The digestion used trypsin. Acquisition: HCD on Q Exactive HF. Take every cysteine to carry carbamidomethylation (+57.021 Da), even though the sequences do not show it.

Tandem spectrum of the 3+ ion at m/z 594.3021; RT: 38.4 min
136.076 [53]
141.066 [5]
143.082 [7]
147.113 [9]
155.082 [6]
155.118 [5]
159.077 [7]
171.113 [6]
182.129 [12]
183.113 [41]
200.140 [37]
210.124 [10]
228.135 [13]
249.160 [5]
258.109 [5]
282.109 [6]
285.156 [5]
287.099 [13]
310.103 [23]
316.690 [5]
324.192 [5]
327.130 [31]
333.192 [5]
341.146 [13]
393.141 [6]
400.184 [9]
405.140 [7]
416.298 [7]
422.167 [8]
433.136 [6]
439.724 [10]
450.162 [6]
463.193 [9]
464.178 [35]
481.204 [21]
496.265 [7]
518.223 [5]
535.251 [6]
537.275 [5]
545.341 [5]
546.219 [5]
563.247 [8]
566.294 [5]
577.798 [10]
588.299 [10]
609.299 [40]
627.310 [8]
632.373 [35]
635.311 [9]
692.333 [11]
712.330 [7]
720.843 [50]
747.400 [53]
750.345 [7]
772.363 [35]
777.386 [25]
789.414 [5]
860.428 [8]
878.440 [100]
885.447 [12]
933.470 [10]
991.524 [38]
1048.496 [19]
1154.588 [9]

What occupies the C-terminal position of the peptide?
Lysine, K.

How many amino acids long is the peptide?
15 residues.

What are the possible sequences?
QVLGNDYIMDSERLK, firm, 99%

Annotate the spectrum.
147.113 is y1+ | 416.298 is y3+ | 545.341 is y4+ | 632.373 is y5+ | 316.690 is y5++ | 747.400 is y6+ | 878.440 is y7+ | 439.724 is y7++ | 991.524 is y8+ | 496.265 is y8++ | 1154.588 is y9+ | 577.798 is y9++ | 635.311 is y10++ | 692.333 is y11++ | 720.843 is y12++ | 777.386 is y13++ | 228.135 is b2+ | 627.310 is b6+ | 860.428 is y7-H2O+ | 712.330 is y12-NH3++ | 210.124 is b2-H2O+ | 324.192 is b3-NH3+ | 609.299 is b6-H2O+ | 772.363 is b7-H2O+ | 885.447 is b8-H2O+ | 200.140 is a2+ | 588.299 is p-H2O+++ | 171.113 is int(LG) | 285.156 is int(LGN) | 287.099 is int(GND) | 393.141 is int(NDY) | 400.184 is int(LGND) | 450.162 is int(GNDY) | 136.076 is Imm-Y

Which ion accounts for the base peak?
For m/z 878.440, the assignment is y7+: the last 7 residues (MDSERLK), charge 1+.

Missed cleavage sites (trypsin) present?
1 altogether: after R13.

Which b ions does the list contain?
b2 and b6.